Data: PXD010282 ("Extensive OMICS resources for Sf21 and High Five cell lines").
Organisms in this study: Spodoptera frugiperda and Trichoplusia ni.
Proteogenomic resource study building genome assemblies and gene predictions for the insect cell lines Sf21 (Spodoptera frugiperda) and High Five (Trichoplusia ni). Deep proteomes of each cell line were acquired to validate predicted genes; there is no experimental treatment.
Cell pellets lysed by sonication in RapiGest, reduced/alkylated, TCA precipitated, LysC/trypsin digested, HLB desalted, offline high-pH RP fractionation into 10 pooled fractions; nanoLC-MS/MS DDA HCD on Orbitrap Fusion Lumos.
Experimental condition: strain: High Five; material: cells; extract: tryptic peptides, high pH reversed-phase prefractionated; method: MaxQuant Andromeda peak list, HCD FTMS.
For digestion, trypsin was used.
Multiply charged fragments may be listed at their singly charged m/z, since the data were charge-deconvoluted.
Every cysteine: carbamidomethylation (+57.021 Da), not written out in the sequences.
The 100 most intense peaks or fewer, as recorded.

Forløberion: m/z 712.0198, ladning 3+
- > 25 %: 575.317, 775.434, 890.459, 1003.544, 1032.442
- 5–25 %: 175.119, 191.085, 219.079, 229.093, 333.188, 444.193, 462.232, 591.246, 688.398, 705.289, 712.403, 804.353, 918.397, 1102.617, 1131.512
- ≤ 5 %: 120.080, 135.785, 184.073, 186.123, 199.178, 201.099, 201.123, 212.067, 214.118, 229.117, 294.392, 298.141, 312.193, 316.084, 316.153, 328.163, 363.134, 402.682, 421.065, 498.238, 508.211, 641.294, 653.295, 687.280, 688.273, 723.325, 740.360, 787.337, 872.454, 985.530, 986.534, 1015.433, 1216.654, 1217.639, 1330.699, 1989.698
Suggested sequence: M(ox)AGSVENVNNVLDSLLESAR [very high]
Chemical formula: C87H148N26O34S
Theoretical neutral mass: 2133.0372 Da
Precursor mass error: +0.2 ppm
Share of listed intensity explained: 92%
Bonds covered: 15 of 19
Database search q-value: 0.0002
Observed mass: 2133.038 Da
Stretches of unproven order: M1-A2, G3-S4, V5-E6, S18-A19
Ion assignments: 175.119 (y(1)), 333.188 (y(3)), 462.232 (y(4)), 575.317 (y(5)), 688.398 (y(6)), 775.434 (y(7)), 890.459 (y(8)), 1003.544 (y(9)), 1102.617 (y(10)), 1216.654 (y(11)), 1330.699 (y(12)), 219.079 (b(2)), 363.134 (b(4)), 591.246 (b(6)), 705.289 (b(7)), 804.353 (b(8)), 918.397 (b(9)), 1032.442 (b(10)), 1131.512 (b(11)), 872.454 (y(8)-H2O), 985.530 (y(9)-H2O), 444.193 (b(5)-H2O), 641.294 (b(7)-CH4SO), 687.280 (b(7)-H2O), 740.360 (b(8)-CH4SO), 787.337 (b(8)-NH3), 191.085 (a(2)), 186.123 (int NV-CO), 201.099 (int NN-CO), 201.123 (int SL), 214.118 (int NV), 229.093 (int NN), 229.117 (int VE), 298.141 (int SVE-H2O), 316.153 (int SVE), 328.163 (int NVN), 986.534 (y(9)-H2O 13C)